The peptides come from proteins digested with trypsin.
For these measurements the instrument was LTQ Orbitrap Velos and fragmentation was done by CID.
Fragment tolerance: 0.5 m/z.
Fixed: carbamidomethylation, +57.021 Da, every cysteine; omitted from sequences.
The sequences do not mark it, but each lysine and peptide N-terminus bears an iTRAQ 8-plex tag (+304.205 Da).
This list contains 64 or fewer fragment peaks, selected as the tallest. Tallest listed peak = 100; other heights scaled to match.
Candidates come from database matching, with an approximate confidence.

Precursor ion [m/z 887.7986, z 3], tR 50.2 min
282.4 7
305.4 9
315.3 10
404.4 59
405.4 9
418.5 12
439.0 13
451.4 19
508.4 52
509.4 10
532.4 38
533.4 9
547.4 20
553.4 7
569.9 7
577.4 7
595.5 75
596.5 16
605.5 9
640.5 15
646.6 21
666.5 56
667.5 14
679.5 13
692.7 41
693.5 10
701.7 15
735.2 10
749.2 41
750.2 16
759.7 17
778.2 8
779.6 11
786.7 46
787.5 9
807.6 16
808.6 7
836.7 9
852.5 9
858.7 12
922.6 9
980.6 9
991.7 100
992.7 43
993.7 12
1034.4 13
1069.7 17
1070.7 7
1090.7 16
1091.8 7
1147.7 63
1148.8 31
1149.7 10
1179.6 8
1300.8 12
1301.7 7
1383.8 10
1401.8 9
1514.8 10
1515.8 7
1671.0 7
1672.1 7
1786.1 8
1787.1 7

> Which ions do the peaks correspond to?
m/z 404.4: b1+
m/z 405.4: b1+ iso1
m/z 439.0: y6++
m/z 451.4: y1+
m/z 508.4: y2+
m/z 509.4: y2+ iso1
m/z 532.4: b2+
m/z 533.4: b2+ iso1
m/z 577.4: y3-H2O+
m/z 595.5: y3+
m/z 596.5: y3+ iso1
m/z 666.5: y4+
m/z 667.5: y4+ iso1
m/z 679.5: b3+
m/z 692.7: b9-H2O++
m/z 701.7: b9++
m/z 749.2: b10-H2O++
m/z 779.6: y5+
m/z 786.7: b11++
m/z 807.6: b4+
m/z 808.6: b4+ iso1
m/z 858.7: y6-H2O+
m/z 922.6: b5+
m/z 991.7: y7+
m/z 992.7: y7+ iso1
m/z 1034.4: b16++
m/z 1069.7: b6+
m/z 1070.7: b6+ iso1
m/z 1090.7: y8+
m/z 1091.8: y8+ iso1
m/z 1147.7: y9+
m/z 1148.8: y9+ iso1
m/z 1300.8: b8+
m/z 1301.7: b8+ iso1
m/z 1383.8: b9-H2O+
m/z 1401.8: b9+
m/z 1514.8: b10+
m/z 1515.8: b10+ iso1
m/z 1671.0: b12+
m/z 1672.1: b12+ iso1
m/z 1786.1: b13+
m/z 1787.1: b13+ iso1

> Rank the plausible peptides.
VQFQDM(ox)CATIGVDPLASGK (confidence 0.99)

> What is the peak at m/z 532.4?
You are looking at b2+ at m/z 532.4, which corresponds to the first 2 residues (VQ), charge 1+.

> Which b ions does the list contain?
b1, b2, b3, b4, b5, b6, b8, b9, b10, b11, b12, b13 and b16.

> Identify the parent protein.
Vacuolar-sorting protein SNF8 (Snf8, Q5RK19, Rattus norvegicus), residues 66 to 84.

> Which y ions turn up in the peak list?
y1, y2, y3, y4, y5, y6, y7, y8 and y9.